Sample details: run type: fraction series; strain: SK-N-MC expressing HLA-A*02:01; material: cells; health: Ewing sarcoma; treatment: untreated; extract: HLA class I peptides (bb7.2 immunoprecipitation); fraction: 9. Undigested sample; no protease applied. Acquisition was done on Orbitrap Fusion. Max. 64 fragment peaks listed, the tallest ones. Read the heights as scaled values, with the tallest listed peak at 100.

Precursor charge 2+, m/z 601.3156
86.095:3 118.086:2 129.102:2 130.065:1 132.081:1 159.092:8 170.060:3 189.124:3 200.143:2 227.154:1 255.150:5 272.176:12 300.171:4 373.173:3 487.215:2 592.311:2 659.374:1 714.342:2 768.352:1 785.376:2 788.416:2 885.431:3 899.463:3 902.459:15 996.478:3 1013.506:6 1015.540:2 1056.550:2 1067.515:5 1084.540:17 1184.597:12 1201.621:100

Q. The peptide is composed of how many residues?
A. 10 residues in total.

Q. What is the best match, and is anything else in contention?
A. WINEKDINAV
Posterior probability: 0.99

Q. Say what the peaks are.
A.
ion	m/z
imm(L/I)	86.095
y1	118.086
imm(W)	159.092
y2	189.124
a2	272.176
b2	300.171
int EKD	373.173
int NEKD	487.215
prec-H2O++	592.311
y6	659.374
y7	788.416
y8-NH3	885.431
b7	899.463
y8	902.459
b8-NH3	996.478
b8	1013.506
y9	1015.540
a9	1056.550
b9-NH3	1067.515
b9	1084.540
prec	1201.621

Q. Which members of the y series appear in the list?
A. y1, y2, y6, y7, y8 and y9.

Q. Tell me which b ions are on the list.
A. b2, b7, b8 and b9.